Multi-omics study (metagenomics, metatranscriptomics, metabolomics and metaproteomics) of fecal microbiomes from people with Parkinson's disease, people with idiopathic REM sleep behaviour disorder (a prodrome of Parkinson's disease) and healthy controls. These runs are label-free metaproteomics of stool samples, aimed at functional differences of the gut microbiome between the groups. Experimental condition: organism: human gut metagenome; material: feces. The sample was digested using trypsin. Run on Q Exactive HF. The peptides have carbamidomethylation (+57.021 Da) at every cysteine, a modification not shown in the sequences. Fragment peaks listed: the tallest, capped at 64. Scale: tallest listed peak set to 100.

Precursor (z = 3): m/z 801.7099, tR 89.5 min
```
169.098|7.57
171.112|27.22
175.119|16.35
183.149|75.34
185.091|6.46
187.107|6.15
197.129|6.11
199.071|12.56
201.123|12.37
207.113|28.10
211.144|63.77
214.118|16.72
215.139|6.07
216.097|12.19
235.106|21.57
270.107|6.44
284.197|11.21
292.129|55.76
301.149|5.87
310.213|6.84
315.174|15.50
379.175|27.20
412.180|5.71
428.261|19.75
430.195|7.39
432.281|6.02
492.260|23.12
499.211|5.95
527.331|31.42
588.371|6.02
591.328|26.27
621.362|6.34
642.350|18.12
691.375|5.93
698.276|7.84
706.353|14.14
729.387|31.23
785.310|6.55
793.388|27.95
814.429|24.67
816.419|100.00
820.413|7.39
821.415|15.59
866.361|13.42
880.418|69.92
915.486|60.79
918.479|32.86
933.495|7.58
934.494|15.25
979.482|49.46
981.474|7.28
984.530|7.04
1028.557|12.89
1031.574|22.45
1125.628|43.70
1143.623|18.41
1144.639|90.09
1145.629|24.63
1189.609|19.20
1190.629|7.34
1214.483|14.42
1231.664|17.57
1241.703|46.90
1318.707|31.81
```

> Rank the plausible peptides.
AAASESFGYNTDPIVSSDVIGM[Oxidation]R
Confidence: 0.99

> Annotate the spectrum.
y_1 = 175.119, y_3 = 379.175, y_4 = 492.260, y_5 = 591.328, y_6 = 706.353, y_7 = 793.388, y_8 = 880.418, y_9 = 979.482, y_11 = 1189.609, b_3 = 214.118, b_4 = 301.149, b_5 = 430.195, b_12 = 1214.483, y_3-CH4SO = 315.174, y_4-CH4SO = 428.261, y_5-CH4SO = 527.331, y_7-CH4SO = 729.387, y_8-CH4SO = 816.419, y_9-CH4SO = 915.486, y_11-CH4SO = 1125.628, b_5-H2O = 412.180, b_6-H2O = 499.211, b_9-H2O = 866.361, internal-SFG = 292.129, internal-PIV = 310.213